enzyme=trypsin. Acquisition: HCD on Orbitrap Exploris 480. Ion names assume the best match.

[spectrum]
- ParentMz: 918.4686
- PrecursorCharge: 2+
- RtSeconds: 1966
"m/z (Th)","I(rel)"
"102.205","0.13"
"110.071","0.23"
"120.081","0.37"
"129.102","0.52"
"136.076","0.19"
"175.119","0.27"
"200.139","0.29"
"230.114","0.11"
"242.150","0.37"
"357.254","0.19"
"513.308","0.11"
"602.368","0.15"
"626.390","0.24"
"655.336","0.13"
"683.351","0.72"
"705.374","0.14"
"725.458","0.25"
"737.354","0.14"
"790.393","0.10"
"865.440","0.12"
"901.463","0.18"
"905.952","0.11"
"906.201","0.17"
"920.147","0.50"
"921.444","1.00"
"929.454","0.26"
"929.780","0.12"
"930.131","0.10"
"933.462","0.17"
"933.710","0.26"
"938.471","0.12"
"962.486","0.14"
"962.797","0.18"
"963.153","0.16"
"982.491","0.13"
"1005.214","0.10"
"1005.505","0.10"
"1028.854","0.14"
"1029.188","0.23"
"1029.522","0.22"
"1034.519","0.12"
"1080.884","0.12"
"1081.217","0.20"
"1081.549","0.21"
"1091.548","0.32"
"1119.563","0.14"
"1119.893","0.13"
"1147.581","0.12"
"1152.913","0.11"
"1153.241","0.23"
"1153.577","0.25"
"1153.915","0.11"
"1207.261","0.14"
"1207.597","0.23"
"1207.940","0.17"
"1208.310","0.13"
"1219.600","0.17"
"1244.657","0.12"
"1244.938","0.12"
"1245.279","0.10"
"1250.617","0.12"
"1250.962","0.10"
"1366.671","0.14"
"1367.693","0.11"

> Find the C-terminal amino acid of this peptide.
Arginine, written R.

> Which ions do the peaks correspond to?
y1 = 175.119; y6 = 737.354; y8 = 921.444; y9 = 1034.519; y10 = 1091.548; y11 = 1219.600; y12 = 1366.671; b2 = 242.150; b10-H2O = 1081.549; immonium F = 120.081; immonium Y = 136.076

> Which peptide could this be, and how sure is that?
LQVEFQGLPSPSSYQR
Confidence in the match: 0.99

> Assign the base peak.
m/z 921.444 is labelled y8, which refers to the last 8 residues (PSPSSYQR), charge 1+.